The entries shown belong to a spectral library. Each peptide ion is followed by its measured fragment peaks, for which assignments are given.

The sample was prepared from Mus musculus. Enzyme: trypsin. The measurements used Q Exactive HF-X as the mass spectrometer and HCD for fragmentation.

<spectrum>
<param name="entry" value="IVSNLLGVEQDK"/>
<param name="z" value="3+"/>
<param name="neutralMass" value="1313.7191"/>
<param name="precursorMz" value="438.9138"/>
<mz>91.05 120.08 129.10 136.08 147.11 175.12 185.16 200.14 202.08 213.16 223.03 228.13 295.05 301.15 315.17 325.19 373.18 390.20 396.23 414.24 428.25 490.28 499.32 501.23 507.26 519.24 520.26 527.32 618.31 619.33 675.33 693.34 706.42 777.45 788.42 901.51</mz>
<intensity>3 85 89 42 39 35 37 42 33 38 32 25 47 19 34 43 14 17 18 45 12 9 13 26 9 37 12 36 10 5 100 10 4 4 11 2</intensity>
<ion>"" "" "y1-H2O" "" "y1" "" "a2" "int NL-CO" "int SN" "b2" "" "int NL" "" "int VSN" "int SNL" "" "y3-NH3" "y3" "b4-H2O" "b4" "int SNLL" "" "a5" "y4-H2O" "" "y4" "" "b5" "y5" "" "y6" "" "" "" "y7" ""</ion>
</spectrum>
Confidence: confident

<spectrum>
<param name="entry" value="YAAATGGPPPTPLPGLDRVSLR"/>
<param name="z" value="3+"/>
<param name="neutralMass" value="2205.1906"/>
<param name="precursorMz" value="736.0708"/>
<mz>155.08 159.09 173.09 175.12 187.14 199.18 207.11 226.12 235.11 242.15 248.16 286.14 306.14 331.20 342.20 349.19 395.23 433.21 446.20 459.22 460.22 461.28 489.27 506.63 510.26 538.98 586.33 611.87 628.36 630.41 662.78 710.92 759.44 807.97 836.48 864.99 915.52 951.04 987.05 1012.56 1014.60 1022.08 1022.57 1043.54 1059.51 1112.62 1115.66 1116.53 1172.58 1205.69 1222.70 1229.62 1271.66 1327.69 1328.70 1403.79 1420.82 1428.76 1500.85 1501.83 1540.85</mz>
<intensity>6 4 5 15 5 6 26 6 51 15 10 6 43 9 14 7 13 5 4 4 5 4 6 14 16 26 13 11 5 9 6 26 56 82 50 100 82 26 19 2 2 3 3 2 2 2 2 8 2 5 2 9 2 1 2 2 2 1 2 2 1</intensity>
<ion>"int GP" "" "int AT" "y1" "" "" "a2" "" "b2" "" "" "int GLD" "b3" "" "" "int GPPP" "" "" "" "" "b5-H2O" "" "" "" "" "" "" "y11 2+" "" "y5" "" "y13 2+" "y14 2+" "y15 2+" "y16 2+" "y17 2+" "y18 2+" "y19 2+" "" "" "" "y21 2+" "" "" "" "" "" "" "" "" "" "" "" "" "" "" "" "" "y14-NH3" "" ""</ion>
</spectrum>
Confidence: confident

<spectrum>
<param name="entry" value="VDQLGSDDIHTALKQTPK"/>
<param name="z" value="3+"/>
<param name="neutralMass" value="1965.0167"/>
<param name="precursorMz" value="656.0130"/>
<mz>136.08 154.10 155.08 172.11 175.12 187.11 201.12 215.10 226.15 244.09 244.17 282.18 343.16 345.21 360.24 370.22 375.11 441.26 450.22 456.25 473.27 482.74 488.20 512.30 546.34 568.85 578.65 592.69 684.35 746.89 747.39 755.90 764.37 812.44 848.41 850.90 851.40 933.98 945.43 945.93 980.95 1010.47 1011.47 1023.60 1051.51 1109.53 1110.54 1196.54 1197.57 1207.52 1220.50 1249.60 1250.59 1267.63 1268.61 1380.67 1510.75 1511.78</mz>
<intensity>36 21 33 27 23 19 19 29 12 33 49 18 55 14 23 9 11 7 7 7 7 8 7 14 19 14 14 12 21 24 25 100 16 44 31 23 40 14 20 27 18 18 43 19 4 5 17 4 21 3 2 3 3 8 3 3 2 2</intensity>
<ion>"" "" "" "" "" "a2" "" "b2" "y2-H2O" "" "y2" "" "b3" "y3" "" "" "int GSDD" "" "" "b4" "y4" "" "" "y9 2+" "" "y10 2+" "" "" "" "y14-H2O 2+" "y14-H2O 2+ isotope" "y14 2+" "" "y15 2+" "" "" "" "y17 2+" "" "" "" "" "" "y9" "" "" "" "" "" "" "" "" "" "" "" "" "" ""</ion>
</spectrum>
Confidence: confident